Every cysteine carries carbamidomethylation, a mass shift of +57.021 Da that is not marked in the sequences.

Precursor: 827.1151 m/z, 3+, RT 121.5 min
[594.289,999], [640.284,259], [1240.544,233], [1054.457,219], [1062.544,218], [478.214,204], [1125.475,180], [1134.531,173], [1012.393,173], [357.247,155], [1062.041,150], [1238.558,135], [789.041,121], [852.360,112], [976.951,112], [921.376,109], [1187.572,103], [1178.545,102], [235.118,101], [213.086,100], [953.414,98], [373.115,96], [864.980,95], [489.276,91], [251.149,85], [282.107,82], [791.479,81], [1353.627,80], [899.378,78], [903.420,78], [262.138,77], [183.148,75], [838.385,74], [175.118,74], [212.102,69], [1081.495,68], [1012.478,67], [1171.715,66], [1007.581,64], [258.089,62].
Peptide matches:
  YGMNPHQAPAQLYTLRPALPLK, 60%
  something else, 40%
Neutral mass: 2478.323 Da
Fragment matches: 357.247 y3; 1171.715 y10; 1007.581 y18^2; 899.378 b8; 1062.041 b19^2; 1062.544 b19^2 M+1
Further peaks fit a co-eluting peptide: HLQTCPDCILWTDNFVSEDK (3+), giving 251.149 b2; 262.138 y2; 478.214 y4; 640.284 b5; 838.385 y7; 852.360 b7; 953.414 y8; 1012.393 b8; 1054.457 y9; 1125.475 b9; 1238.558 b10; 1240.544 y10; 1353.627 y11

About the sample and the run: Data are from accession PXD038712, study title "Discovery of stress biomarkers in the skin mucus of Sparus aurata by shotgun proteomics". The origin of the sample is Sparus aurata. The sample: material: skin mucus; treatment: hypoxia. Digestion enzyme: trypsin. Acquisition was done on Q Exactive.